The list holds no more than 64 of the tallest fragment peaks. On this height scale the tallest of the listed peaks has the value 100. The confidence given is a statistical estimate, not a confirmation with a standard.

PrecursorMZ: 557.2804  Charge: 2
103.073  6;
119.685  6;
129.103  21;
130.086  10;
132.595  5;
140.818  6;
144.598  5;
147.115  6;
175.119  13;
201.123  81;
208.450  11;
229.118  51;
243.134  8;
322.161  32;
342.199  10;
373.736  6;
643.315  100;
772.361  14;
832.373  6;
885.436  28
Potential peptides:
#1 DILEPQNER (confidence 99%)
Modifications: none
Chemical formula: C46H76N14O18
Theoretical neutral mass: 1112.5462 Da
Share of listed intensity explained: 79%
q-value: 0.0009
Source protein: Lipopolysaccharide-responsive and beige-like anchor protein (LRBA, P50851)
Location: 1550-1558
Protein's organism: Homo sapiens
Observed mass: 1112.546 Da
Order not fixed by the main ion series: D1-I2, P5-E8
Peak assignments:
103.073  6 "none";
119.685  6 "none";
129.103  21 "none";
130.086  10 "none";
132.595  5 "none";
140.818  6 "none";
144.598  5 "none";
147.115  6 "none";
175.119  13 "y1+";
201.123  81 "a2+";
208.450  11 "none";
229.118  51 "b2+";
243.134  8 "internal-LE";
322.161  32 "y5++";
342.199  10 "b3+";
373.736  6 "none";
643.315  100 "y5+";
772.361  14 "y6+";
832.373  6 "none";
885.436  28 "y7+"

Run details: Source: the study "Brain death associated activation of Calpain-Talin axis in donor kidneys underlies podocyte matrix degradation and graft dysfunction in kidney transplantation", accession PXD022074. The specimen is from Homo sapiens. Sample conditions: run type: fraction series; material: kidney cortex biopsy, pooled; fraction: gel slice 01. The peptides result from digestion with trypsin. Spectra were acquired on Q Exactive HF.